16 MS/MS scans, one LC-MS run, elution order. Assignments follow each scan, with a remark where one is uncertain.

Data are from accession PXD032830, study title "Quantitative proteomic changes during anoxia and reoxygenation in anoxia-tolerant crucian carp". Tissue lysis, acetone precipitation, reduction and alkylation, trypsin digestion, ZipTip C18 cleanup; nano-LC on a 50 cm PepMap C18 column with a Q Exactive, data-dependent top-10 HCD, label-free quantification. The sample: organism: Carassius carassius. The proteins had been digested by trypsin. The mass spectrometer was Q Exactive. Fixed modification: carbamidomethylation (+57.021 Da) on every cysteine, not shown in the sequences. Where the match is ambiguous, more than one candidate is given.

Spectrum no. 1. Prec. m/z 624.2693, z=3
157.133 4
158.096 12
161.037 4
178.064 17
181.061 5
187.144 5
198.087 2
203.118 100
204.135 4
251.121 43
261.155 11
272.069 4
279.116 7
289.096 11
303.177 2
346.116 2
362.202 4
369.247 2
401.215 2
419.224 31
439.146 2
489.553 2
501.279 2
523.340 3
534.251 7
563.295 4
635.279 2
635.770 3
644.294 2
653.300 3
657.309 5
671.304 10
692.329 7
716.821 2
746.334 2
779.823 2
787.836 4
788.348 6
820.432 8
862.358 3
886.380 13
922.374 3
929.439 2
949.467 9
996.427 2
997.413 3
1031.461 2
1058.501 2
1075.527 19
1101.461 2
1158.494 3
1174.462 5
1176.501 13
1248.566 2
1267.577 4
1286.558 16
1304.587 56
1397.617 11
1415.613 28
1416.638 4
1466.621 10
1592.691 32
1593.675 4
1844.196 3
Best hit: FMCQGGDFTKHDGTGGR
Estimated confidence: 0.90
Precursor mass error: -1.4 ppm; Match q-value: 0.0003; Residues the ladder does not order: G5-D7, F8-R17
Peaks accounted for:
* 251.121 = a(2)
* 279.116 = b(2)
* 346.116 = internal-CQG
* 439.146 = b(3)
* 644.294 = y(13)-NH3++
* 716.821 = y(14)++
* 787.836 = y(15)-H2O++
* 788.348 = y(15)-NH3++
* 862.358 = y(16)++
* 1058.501 = y(10)-NH3
* 1075.527 = y(10)
* 1304.587 = y(13)
* 1415.613 = y(14)-NH3
* 1592.691 = y(15)

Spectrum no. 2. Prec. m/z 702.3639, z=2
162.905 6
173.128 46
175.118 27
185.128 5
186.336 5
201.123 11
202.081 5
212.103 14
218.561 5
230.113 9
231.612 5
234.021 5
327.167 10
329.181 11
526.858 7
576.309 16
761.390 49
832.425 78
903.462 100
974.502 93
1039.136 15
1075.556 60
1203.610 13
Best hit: TVQTAAANAASTAAR
Estimated confidence: 0.99
Precursor mass error: -2.3 ppm; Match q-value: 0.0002; Residues the ladder does not order: T1-V2, N8-A9, A10-A14
Peaks accounted for:
* 173.128 = a(2)
* 175.118 = y(1)
* 201.123 = b(2)
* 212.103 = internal-QT-H2O
* 230.113 = internal-QT
* 329.181 = b(3)
* 576.309 = y(6)
* 761.390 = y(8)
* 832.425 = y(9)
* 903.462 = y(10)
* 974.502 = y(11)
* 1075.556 = y(12)
* 1203.610 = y(13)

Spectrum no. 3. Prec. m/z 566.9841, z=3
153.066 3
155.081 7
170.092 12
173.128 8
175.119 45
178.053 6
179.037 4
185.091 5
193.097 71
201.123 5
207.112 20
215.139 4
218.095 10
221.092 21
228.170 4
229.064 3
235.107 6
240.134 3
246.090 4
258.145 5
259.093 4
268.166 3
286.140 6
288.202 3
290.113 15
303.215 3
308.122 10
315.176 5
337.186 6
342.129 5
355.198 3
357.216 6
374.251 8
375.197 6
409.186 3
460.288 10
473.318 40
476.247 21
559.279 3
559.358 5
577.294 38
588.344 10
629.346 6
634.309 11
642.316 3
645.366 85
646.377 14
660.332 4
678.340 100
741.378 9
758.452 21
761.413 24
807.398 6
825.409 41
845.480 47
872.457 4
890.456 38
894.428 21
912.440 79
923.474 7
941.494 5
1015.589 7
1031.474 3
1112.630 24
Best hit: VKEETPGLSIGDVAKR
Estimated confidence: 0.99
Precursor mass error: -0.4 ppm; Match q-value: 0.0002; Residues the ladder does not order: V1-K2, E4-P6
Peaks accounted for:
* 175.119 = y(1)
* 228.170 = b(2)
* 240.134 = internal-GLS-H2O
* 258.145 = internal-GLS
* 268.166 = internal-PGL
* 286.140 = internal-IGD
* 303.215 = y(2)
* 355.198 = internal-PGLS
* 357.216 = b(3)
* 374.251 = y(3)
* 473.318 = y(4)
* 588.344 = y(5)
* 645.366 = y(6)
* 741.378 = b(7)
* 758.452 = y(7)
* 845.480 = y(8)
* 923.474 = b(9)-H2O
* 941.494 = b(9)
* 1015.589 = y(10)

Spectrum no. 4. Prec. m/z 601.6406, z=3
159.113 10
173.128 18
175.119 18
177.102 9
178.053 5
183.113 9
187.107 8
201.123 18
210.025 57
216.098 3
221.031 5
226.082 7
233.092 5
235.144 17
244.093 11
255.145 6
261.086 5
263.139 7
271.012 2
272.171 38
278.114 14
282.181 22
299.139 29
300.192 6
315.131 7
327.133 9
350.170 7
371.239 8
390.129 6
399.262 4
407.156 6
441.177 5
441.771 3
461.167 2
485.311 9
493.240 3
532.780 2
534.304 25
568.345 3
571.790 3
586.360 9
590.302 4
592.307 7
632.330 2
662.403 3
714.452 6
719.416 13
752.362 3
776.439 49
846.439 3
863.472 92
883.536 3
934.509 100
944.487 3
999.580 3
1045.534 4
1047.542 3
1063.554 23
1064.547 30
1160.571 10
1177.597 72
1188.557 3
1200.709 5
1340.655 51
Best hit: ISVYYNEASGGKYVPR
Estimated confidence: 0.99
Precursor mass error: +0.0 ppm; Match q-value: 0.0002; Residues the ladder does not order: I1-S2
Peaks accounted for:
* 159.113 = internal-SV-CO
* 173.128 = a(2)
* 175.119 = y(1)
* 183.113 = b(2)-H2O
* 187.107 = internal-SV
* 201.123 = b(2)
* 216.098 = internal-ASG
* 226.082 = internal-NE-H2O
* 235.144 = internal-VY-CO
* 244.093 = internal-NE
* 255.145 = y(2)-NH3
* 263.139 = internal-VY
* 272.171 = y(2)
* 278.114 = internal-YN
* 282.181 = b(3)-H2O
* 299.139 = internal-YY-CO
* 300.192 = b(3)
* 315.131 = internal-NEA
* 327.133 = internal-YY
* 350.170 = internal-SVY
* 371.239 = y(3)
* 407.156 = internal-YNE
* 441.177 = internal-YYN
* 534.304 = y(4)
* 662.403 = y(5)
* 719.416 = y(6)
* 752.362 = y(13)++
* 776.439 = y(7)
* 846.439 = y(8)-NH3
* 863.472 = y(8)
* 934.509 = y(9)
* 1045.534 = y(10)-H2O
* 1063.554 = y(10)
* 1160.571 = y(11)-NH3
* 1177.597 = y(11)
* 1340.655 = y(12)

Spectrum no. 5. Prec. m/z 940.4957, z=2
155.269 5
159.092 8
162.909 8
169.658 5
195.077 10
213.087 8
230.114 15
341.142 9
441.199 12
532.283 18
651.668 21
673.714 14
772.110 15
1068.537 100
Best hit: QTEVLLQPNPIDQTGAR
Estimated confidence: 0.60
Peaks accounted for:
* 213.087 = b(2)-NH3
* 230.114 = b(2)
* 341.142 = b(3)-H2O
* 441.199 = b(4)-NH3
* 532.283 = y(5)
* 1068.537 = y(10)

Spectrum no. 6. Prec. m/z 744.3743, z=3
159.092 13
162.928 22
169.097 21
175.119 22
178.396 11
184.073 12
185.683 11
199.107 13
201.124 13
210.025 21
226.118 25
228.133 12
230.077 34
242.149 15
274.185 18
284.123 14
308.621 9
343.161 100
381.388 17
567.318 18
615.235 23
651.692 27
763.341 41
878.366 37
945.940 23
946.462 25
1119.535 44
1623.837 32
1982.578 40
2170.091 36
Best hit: NDLVPAFQNLLKDCEAEVR
Estimated confidence: 0.90
Precursor mass error: -1.9 ppm; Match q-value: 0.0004; Residues the ladder does not order: N1-D2, V4-L10, L11-K12, C14-E17
Peaks accounted for:
* 175.119 = y(1)
* 230.077 = b(2)
* 274.185 = y(2)
* 343.161 = b(3)
* 763.341 = y(6)
* 878.366 = y(7)
* 1119.535 = y(9)

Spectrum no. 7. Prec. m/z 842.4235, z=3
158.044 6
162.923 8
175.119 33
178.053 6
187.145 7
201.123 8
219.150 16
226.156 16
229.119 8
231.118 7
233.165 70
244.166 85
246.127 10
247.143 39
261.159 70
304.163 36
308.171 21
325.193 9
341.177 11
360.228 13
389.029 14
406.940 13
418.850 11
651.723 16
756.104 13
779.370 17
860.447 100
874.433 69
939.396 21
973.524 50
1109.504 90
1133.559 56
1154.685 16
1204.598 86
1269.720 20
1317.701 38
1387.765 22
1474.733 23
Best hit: VAHCLENDLGVIACIGEKLEER
Estimated confidence: 0.90
Precursor mass error: +2.9 ppm; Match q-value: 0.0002; Residues the ladder does not order: V1-H3, C4-D8, L9-G10, V11-I12, G16-E20
Peaks accounted for:
* 175.119 = y(1)
* 201.123 = internal-DL-CO
* 229.119 = internal-DL
* 304.163 = y(2)
* 308.171 = b(3)
* 860.447 = y(7)
* 939.396 = b(8)
* 973.524 = y(8)
* 1109.504 = b(10)
* 1133.559 = y(9)
* 1204.598 = y(10)

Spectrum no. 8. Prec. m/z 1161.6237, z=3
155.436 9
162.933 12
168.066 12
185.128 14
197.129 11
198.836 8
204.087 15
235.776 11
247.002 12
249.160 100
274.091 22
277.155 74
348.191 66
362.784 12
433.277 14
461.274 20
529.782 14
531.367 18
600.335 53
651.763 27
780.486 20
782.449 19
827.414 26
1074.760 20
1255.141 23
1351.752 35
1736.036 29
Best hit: YIAIVSTTVETNDPEKEIKPALDLLEPVEQK
Estimated confidence: 0.60
Peaks accounted for:
* 185.128 = internal-IA
* 197.129 = internal-PV
* 249.160 = a(2)
* 277.155 = b(2)
* 348.191 = b(3)
* 433.277 = a(4)
* 461.274 = b(4)
* 600.335 = y(5)
* 1351.752 = y(12)

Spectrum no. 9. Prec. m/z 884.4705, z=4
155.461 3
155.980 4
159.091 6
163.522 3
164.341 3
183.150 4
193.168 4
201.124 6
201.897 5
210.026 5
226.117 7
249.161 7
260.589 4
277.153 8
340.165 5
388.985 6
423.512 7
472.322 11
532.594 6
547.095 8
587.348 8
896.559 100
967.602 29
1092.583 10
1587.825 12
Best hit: LYIDSYEKDPQKIYQDPQVMLAPLVDIALR
Estimated confidence: 0.60
Peaks accounted for:
* 226.117 = internal-PQ
* 249.161 = a(2)
* 277.153 = b(2)
* 472.322 = y(4)
* 587.348 = y(5)
* 896.559 = y(8)

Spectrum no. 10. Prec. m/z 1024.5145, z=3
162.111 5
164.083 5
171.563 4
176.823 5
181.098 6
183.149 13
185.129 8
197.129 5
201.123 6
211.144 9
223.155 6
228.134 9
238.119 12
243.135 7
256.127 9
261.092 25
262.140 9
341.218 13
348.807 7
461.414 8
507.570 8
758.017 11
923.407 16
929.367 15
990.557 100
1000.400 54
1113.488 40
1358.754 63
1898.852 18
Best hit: HLEGM[Oxidation]SEEAIMELNLPTGIPILYELDK
Estimated confidence: 0.60
Peaks accounted for:
* 183.149 = internal-LP-CO
* 185.129 = internal-AI
* 211.144 = internal-LP
* 223.155 = a(2)
* 228.134 = internal-LN
* 238.119 = internal-PTG-H2O
* 243.135 = internal-LE
* 256.127 = internal-PTG
* 261.092 = internal-ME
* 262.140 = y(2)
* 341.218 = internal-LNL
* 929.367 = b(8)
* 990.557 = y(8)
* 1000.400 = b(9)
* 1113.488 = b(10)
* 1358.754 = y(12)

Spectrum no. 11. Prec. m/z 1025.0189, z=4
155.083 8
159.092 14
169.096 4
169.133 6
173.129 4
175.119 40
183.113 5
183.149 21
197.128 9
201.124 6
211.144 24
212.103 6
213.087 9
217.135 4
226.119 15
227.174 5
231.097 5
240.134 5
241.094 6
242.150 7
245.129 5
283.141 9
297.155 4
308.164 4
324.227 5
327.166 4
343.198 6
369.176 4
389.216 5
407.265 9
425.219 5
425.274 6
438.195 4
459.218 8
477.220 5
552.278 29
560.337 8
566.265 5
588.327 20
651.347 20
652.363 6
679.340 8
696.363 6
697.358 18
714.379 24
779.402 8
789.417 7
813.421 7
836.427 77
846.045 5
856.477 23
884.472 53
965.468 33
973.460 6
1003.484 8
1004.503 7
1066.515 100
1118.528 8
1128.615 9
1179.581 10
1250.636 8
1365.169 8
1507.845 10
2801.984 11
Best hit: NGSITQIPILTMPNDDITHPIPDLTGYITEGQVYVDR
Estimated confidence: 0.90
Precursor mass error: +0.0 ppm; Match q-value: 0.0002; Residues the ladder does not order: N1-I7, P8-I28, V35-D36
Peaks accounted for:
* 173.129 = internal-SI-CO
* 175.119 = y(1)
* 183.113 = internal-SI-H2O
* 183.149 = internal-IP-CO
* 201.124 = internal-SI
* 211.144 = internal-IP
* 212.103 = internal-PN
* 213.087 = internal-PD
* 227.174 = internal-IL
* 231.097 = internal-TE
* 241.094 = b(3)-H2O
* 242.150 = internal-QI
* 324.227 = internal-IPI
* 343.198 = internal-ITQ
* 389.216 = y(3)
* 425.274 = internal-PILT
* 552.278 = y(4)
* 651.347 = y(5)
* 696.363 = b(7)-H2O
* 697.358 = b(7)-NH3
* 714.379 = b(7)
* 779.402 = y(6)
* 836.427 = y(7)
* 965.468 = y(8)
* 1066.515 = y(9)

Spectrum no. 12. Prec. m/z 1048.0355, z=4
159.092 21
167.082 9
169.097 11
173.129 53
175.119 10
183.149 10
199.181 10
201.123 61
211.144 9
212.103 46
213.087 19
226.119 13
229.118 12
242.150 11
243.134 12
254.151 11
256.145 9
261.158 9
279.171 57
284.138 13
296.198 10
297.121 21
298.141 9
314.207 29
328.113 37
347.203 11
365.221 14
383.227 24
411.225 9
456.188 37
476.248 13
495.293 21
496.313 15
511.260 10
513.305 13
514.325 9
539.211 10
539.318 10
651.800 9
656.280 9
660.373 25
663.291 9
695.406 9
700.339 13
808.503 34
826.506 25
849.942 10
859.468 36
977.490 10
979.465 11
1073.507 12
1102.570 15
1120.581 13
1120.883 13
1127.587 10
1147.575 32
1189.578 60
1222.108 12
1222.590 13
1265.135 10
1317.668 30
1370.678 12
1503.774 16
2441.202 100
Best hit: TVLLSIQALLSAPNPDDPLANDVAEQWKSNEAQAIETAR
Estimated confidence: 0.90
Precursor mass error: -5.0 ppm; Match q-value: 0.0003; Residues the ladder does not order: T1-V2, L4-S5, I6-A8, L9-D17, P18-Q26, N30-E31, A32-Q33, A34-I35, T37-A38
Peaks accounted for:
* 159.092 = imm W
* 169.097 = internal-AP
* 173.129 = a(2)
* 175.119 = y(1)
* 183.149 = internal-PL-CO
* 201.123 = b(2)
* 211.144 = internal-PL
* 212.103 = internal-PN
* 213.087 = internal-PD
* 242.150 = internal-IQ
* 243.134 = internal-IE
* 296.198 = b(3)-H2O
* 314.207 = b(3)
* 328.113 = internal-PDD
* 347.203 = y(3)
* 476.248 = y(4)
* 496.313 = b(5)-H2O
* 514.325 = b(5)
* 539.211 = internal-PNPDD
* 660.373 = y(6)
* 808.503 = b(8)-H2O
* 826.506 = b(8)
* 859.468 = y(8)
* 1102.570 = y(10)
* 1189.578 = y(11)
* 1317.668 = y(12)
* 1503.774 = y(13)
* 2441.202 = y(22)

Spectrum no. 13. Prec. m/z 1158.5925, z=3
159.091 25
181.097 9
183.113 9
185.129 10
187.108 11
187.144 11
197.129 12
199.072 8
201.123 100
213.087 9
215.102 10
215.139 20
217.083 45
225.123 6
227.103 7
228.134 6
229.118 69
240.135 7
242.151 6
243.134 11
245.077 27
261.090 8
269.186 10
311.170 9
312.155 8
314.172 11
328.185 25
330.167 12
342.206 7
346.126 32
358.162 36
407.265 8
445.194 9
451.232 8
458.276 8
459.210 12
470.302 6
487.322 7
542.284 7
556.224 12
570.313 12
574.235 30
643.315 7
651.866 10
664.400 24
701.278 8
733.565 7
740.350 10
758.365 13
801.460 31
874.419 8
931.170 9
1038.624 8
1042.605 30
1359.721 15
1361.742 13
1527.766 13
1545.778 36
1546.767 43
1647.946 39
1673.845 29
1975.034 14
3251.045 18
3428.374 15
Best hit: DLTDELALVDVMEDKLKGEAMDLQHGSLFLK
Estimated confidence: 0.90
Precursor mass error: +2.5 ppm; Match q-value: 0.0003; Residues the ladder does not order: D1-L2, L6-A7, L8-L16, G18-E19, A20-D22, L23-Q24, G26-L28, F29-K31
Peaks accounted for:
* 185.129 = internal-LA
* 187.108 = internal-VD-CO
* 187.144 = internal-LT-CO
* 197.129 = internal-LT-H2O
* 199.072 = internal-TD-H2O
* 201.123 = a(2)
* 215.102 = internal-VD
* 215.139 = internal-LT
* 217.083 = internal-TD
* 225.123 = internal-EL-H2O
* 229.118 = b(2)
* 242.151 = internal-LQ
* 243.134 = internal-EL
* 245.077 = internal-DE
* 261.090 = internal-ME
* 312.155 = b(3)-H2O
* 314.172 = internal-ELA
* 328.185 = internal-LVD
* 330.167 = b(3)
* 346.126 = internal-TDE
* 358.162 = internal-DEL
* 407.265 = y(3)
* 445.194 = b(4)
* 459.210 = internal-LTDE
* 556.224 = b(5)-H2O
* 570.313 = y(10)-H2O++
* 574.235 = b(5)
* 664.400 = y(6)
* 740.350 = b(7)-H2O
* 758.365 = b(7)
* 801.460 = y(7)
* 1042.605 = y(9)
* 1359.721 = y(12)
* 1527.766 = y(14)-H2O
* 1545.778 = y(14)
* 1673.845 = y(15)

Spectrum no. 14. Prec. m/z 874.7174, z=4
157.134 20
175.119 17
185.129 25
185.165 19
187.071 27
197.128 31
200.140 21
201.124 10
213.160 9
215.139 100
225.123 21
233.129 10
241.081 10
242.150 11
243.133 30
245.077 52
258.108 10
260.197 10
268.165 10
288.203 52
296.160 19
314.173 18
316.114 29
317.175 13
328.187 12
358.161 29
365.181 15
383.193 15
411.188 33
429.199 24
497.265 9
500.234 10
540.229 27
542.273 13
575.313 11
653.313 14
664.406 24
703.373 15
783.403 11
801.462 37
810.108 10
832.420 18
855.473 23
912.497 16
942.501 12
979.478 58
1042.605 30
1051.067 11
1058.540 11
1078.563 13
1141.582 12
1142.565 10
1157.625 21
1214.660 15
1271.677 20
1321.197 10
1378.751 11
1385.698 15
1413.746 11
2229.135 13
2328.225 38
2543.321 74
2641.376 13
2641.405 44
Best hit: ELADELALVDVVEDRLKGEMLDLQHGSLFLK
Estimated confidence: 0.90
Precursor mass error: +2.1 ppm; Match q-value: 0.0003; Residues the ladder does not order: E1-L2, E5-L6, A7-L8, D10-V11, E13-L21, L23-Q24, G26-F29, L30-K31
Peaks accounted for:
* 157.134 = internal-LA-CO
* 185.129 = internal-LA
* 185.165 = internal-LV-CO
* 187.071 = internal-AD
* 201.124 = internal-SL
* 213.160 = internal-LV
* 215.139 = a(2)
* 225.123 = b(2)-H2O
* 242.150 = internal-LQ
* 243.133 = b(2)
* 245.077 = internal-DE
* 260.197 = y(2)
* 296.160 = b(3)-H2O
* 314.173 = b(3)
* 316.114 = internal-ADE
* 328.187 = internal-LVD
* 358.161 = internal-DEL
* 411.188 = b(4)-H2O
* 429.199 = b(4)
* 540.229 = b(5)-H2O
* 653.313 = b(6)-H2O
* 664.406 = y(6)
* 801.462 = y(7)
* 912.497 = y(8)-NH3
* 942.501 = y(25)+++
* 1042.605 = y(9)
* 1157.625 = y(10)
* 1271.677 = y(22)++
* 1321.197 = y(23)++
* 2229.135 = y(19)
* 2328.225 = y(20)
* 2641.405 = y(23)

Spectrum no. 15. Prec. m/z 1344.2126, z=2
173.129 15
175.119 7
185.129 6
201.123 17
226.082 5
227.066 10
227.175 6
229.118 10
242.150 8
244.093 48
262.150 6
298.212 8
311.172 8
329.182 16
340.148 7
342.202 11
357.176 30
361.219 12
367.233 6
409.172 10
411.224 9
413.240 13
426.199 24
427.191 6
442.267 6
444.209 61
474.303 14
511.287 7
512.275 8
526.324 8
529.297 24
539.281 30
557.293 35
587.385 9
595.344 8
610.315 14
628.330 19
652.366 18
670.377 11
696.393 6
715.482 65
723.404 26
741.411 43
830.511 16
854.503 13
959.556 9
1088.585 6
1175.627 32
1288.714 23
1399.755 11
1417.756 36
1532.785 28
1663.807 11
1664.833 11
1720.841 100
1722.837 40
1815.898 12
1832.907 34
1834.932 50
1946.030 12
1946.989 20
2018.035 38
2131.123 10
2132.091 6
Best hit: SLQDIIAILGMDELSEEDKLIVSR
Estimated confidence: 0.99
Precursor mass error: +0.3 ppm; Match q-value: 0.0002; Residues the ladder does not order: S1-L2
Peaks accounted for:
* 173.129 = a(2)
* 175.119 = y(1)
* 185.129 = internal-IA
* 201.123 = b(2)
* 227.175 = internal-II
* 229.118 = internal-DI
* 242.150 = internal-LQ
* 244.093 = internal-QD
* 262.150 = y(2)
* 298.212 = internal-IIA
* 311.172 = b(3)-H2O
* 329.182 = b(3)
* 342.202 = internal-DII
* 357.176 = internal-LQD
* 361.219 = y(3)
* 413.240 = internal-DIIA
* 426.199 = b(4)-H2O
* 444.209 = b(4)
* 474.303 = y(4)
* 529.297 = a(5)
* 539.281 = b(5)-H2O
* 557.293 = b(5)
* 587.385 = y(5)
* 652.366 = b(6)-H2O
* 670.377 = b(6)
* 715.482 = y(6)
* 723.404 = b(7)-H2O
* 741.411 = b(7)
* 830.511 = y(7)
* 854.503 = b(8)
* 959.556 = y(8)
* 1088.585 = y(9)
* 1175.627 = y(10)
* 1288.714 = y(11)
* 1399.755 = y(12)-H2O
* 1417.756 = y(12)
* 1532.785 = y(13)
* 1663.807 = y(14)
* 1720.841 = y(15)
* 1815.898 = y(16)-H2O
* 1946.989 = y(17)
* 2018.035 = y(18)
* 2131.123 = y(19)

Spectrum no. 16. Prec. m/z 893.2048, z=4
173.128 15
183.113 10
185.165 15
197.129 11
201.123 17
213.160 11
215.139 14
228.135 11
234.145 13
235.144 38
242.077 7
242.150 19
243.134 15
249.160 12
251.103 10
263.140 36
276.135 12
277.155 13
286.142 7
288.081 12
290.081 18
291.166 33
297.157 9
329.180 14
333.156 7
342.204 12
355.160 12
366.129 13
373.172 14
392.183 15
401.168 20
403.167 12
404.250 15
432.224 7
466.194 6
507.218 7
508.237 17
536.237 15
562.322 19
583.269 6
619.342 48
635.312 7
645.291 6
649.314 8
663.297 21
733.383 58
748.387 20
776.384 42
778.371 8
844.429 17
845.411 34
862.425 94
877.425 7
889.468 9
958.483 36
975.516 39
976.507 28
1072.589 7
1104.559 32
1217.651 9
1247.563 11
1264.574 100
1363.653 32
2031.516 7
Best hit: VYIDDGLISLQVLEIGSDYLVCEIENGGTLGSK
Estimated confidence: 0.98
Precursor mass error: +1.2 ppm; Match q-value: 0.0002; Residues the ladder does not order: V1-Y2, I3-G6, L10-Q11, V12-L20, G28-T29, S32-K33
Peaks accounted for:
* 173.128 = internal-IS-CO
* 183.113 = internal-IS-H2O
* 185.165 = internal-VL-CO
* 197.129 = internal-TL-H2O
* 201.123 = internal-IS
* 213.160 = internal-VL
* 215.139 = internal-TL
* 228.135 = internal-QV
* 234.145 = y(2)
* 235.144 = a(2)
* 242.150 = internal-LQ
* 243.134 = internal-LE
* 249.160 = internal-YI-CO
* 263.140 = b(2)
* 277.155 = internal-YI
* 286.142 = internal-DGL
* 288.081 = internal-DDG
* 290.081 = internal-CE
* 291.166 = y(3)
* 329.180 = internal-SLQ
* 342.204 = internal-VLE
* 366.129 = internal-SDY
* 373.172 = internal-IGSD
* 392.183 = internal-YID
* 401.168 = internal-IDDG
* 403.167 = internal-CEI
* 404.250 = y(4)
* 562.322 = y(6)
* 619.342 = y(7)
* 645.291 = b(6)-H2O
* 663.297 = b(6)
* 733.383 = y(8)
* 748.387 = a(7)
* 776.384 = b(7)
* 844.429 = y(9)-H2O
* 845.411 = y(9)-NH3
* 862.425 = y(9)
* 889.468 = b(8)
* 958.483 = b(9)-H2O
* 975.516 = y(10)
* 976.507 = b(9)
* 1104.559 = y(11)
* 1217.651 = b(11)
* 1247.563 = y(12)-NH3
* 1264.574 = y(12)
* 1363.653 = y(13)